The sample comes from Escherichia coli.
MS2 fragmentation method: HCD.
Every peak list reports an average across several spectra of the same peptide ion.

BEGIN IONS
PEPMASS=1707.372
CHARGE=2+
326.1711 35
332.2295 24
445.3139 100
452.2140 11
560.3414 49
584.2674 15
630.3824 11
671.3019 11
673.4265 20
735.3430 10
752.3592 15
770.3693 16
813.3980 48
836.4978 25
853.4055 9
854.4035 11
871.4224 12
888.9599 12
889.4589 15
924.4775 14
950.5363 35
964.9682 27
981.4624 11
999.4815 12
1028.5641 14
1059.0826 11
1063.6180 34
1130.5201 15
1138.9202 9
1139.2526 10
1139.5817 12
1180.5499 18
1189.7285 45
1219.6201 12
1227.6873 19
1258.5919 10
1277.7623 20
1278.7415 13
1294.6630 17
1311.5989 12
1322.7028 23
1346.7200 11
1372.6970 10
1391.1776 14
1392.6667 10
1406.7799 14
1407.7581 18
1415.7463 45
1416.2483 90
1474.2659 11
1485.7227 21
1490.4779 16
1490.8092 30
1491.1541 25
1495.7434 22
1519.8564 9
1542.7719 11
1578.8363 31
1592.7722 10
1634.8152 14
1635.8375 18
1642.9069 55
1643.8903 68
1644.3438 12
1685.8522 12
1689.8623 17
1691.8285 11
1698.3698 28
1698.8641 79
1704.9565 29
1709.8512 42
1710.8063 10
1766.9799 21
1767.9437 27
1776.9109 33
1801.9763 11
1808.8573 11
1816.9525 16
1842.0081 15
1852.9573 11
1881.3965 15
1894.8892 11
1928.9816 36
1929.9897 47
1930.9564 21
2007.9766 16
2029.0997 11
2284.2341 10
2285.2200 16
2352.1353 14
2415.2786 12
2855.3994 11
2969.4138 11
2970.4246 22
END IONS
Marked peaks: 326.1711 = int PLD, 332.2295 = y3, 445.3139 = y4, 452.2140 = b5-NH3, 560.3414 = y5, 584.2674 = b6, 671.3019 = b7, 673.4265 = y6, 752.3592 = b8-H2O, 770.3693 = b8, 836.4978 = y7, 853.4055 = b9-H2O, 854.4035 = b9-NH3, 871.4224 = b9, 950.5363 = y8, 981.4624 = b10-H2O, 999.4815 = b10, 1063.6180 = y9, 1130.5201 = b11, 1258.5919 = b13, 1277.7623 = y11, 1322.7028 = y24++, 1406.7799 = y12, 1415.7463 = y26++, 1416.2483 = y26++ isotope, 1485.7227 = b15, 1519.8564 = y13, 1691.8285 = b17-H2O, 1698.3698 = prec-H2O++, 1698.8641 = prec-NH3++, 1704.9565 = y15, 1842.0081 = y16, 1894.8892 = b19, 2007.9766 = b20, 2284.2341 = y21, 2285.2200 = y21 isotope, 2415.2786 = y22, 2969.4138 = b28, 2970.4246 = b28 isotope
Possible peptides:
1) SGNPLDSVTQMGAQVSHGQLETILNYIDIGKK [99%]
Modified residues: none | Elemental formula: C147H241N41O50S | Monoisotopic mass: 3412.7297 Da | Residues whose order the peaks leave open: S1-D6, G12-A13, Q14-V15, G18-Q19, T22-I23, G30-K32